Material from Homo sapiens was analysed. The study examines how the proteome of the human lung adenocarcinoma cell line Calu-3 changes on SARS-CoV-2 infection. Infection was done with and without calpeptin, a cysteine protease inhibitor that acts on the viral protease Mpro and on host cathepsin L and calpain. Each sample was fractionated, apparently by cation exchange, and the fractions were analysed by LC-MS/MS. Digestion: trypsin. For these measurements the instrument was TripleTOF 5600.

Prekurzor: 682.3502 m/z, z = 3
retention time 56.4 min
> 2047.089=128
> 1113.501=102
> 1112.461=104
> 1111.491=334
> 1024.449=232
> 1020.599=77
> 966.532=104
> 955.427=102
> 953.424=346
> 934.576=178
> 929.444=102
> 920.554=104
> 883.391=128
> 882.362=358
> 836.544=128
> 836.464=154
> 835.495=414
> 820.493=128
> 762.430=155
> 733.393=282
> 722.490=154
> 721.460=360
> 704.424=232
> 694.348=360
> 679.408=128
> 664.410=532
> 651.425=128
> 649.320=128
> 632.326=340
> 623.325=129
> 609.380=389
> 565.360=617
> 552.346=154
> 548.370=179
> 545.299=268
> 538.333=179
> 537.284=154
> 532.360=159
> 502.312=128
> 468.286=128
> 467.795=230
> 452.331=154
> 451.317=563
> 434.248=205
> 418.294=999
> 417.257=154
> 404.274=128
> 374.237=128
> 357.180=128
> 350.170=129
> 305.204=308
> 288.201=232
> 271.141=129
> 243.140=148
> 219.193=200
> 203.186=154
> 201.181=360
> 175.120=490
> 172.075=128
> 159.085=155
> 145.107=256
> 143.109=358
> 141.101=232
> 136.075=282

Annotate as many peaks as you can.
175.120 y1 | 271.141 int(VGN) | 288.201 y2 | 418.294 b1 | 545.299 y4 | 565.360 b2 | 632.326 y5 | 721.460 b4 | 733.393 y6 | 835.495 b5 | 934.576 b6 | 953.424 y8 | 1024.449 y9 | 1111.491 y10

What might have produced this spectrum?
1) [+304.2054]-IFVGNVSAAC[+45.9877]TSQELR | 99%

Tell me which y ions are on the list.
y1, y2, y4, y5, y6, y8, y9 and y10.

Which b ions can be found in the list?
b1, b2, b4, b5 and b6.

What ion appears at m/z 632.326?
mz=632.326; ion=y5; description=the last 5 residues (SQELR), charge 1+